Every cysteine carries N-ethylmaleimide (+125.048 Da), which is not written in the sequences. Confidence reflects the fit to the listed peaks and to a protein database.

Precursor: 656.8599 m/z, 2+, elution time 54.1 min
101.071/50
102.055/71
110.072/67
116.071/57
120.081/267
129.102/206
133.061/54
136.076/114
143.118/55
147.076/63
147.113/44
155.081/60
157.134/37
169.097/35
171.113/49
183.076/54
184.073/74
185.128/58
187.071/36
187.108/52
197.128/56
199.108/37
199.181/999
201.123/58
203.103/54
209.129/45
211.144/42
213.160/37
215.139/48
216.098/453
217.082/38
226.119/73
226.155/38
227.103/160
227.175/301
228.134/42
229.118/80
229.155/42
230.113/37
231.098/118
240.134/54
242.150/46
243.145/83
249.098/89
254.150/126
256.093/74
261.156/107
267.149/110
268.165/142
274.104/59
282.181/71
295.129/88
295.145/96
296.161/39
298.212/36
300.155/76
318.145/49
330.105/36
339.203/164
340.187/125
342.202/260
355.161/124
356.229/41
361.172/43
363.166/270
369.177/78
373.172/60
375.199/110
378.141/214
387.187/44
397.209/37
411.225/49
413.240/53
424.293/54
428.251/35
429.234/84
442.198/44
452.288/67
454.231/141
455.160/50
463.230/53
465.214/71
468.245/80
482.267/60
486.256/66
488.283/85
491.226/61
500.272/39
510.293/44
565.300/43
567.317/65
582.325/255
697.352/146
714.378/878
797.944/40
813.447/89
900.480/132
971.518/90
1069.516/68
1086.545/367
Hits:
1. LIDASVPELNKN: 0.99
Calculated monoisotopic mass: 1311.7034 Da | Bonds covered: 9 of 11 | From protein: Malate dehydrogenase, mitochondrial (mdh-2, O02640) | Residues: 319-330 | Measured neutral mass: 1311.705 Da
Annotation:
199.181 → a2
714.378 → y6
1086.545 → y10
227.175 → b2
342.202 → b3
582.325 → b11-NH3^2+
697.352 → y6-NH3
454.231 → int. PELN
900.480 → y8
340.187 → int. PEL
375.199 → y3
261.156 → y2
971.518 → y9
813.447 → y7
488.283 → y4
243.145 → y2-H2O
300.155 → int. IDA
256.093 → int. DAS-H2O
102.055 → imm. E
1069.516 → y10-NH3
482.267 → b5-H2O
373.172 → int. DASV
274.104 → int. DAS
133.061 → y1
413.240 → b4
387.187 → int. IDAS
356.229 → int. LNK
500.272 → b5

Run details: The sample was prepared from Caenorhabditis elegans. Conditions of this sample: material: whole worms; genotype: wild type; time: day 5 of adulthood; extract: diGly (K-ε-GG) peptide enrichment; treatment: vector RNAi (control). Peptides were generated by digestion with trypsin. Spectra were recorded on Q Exactive HF using HCD fragmentation.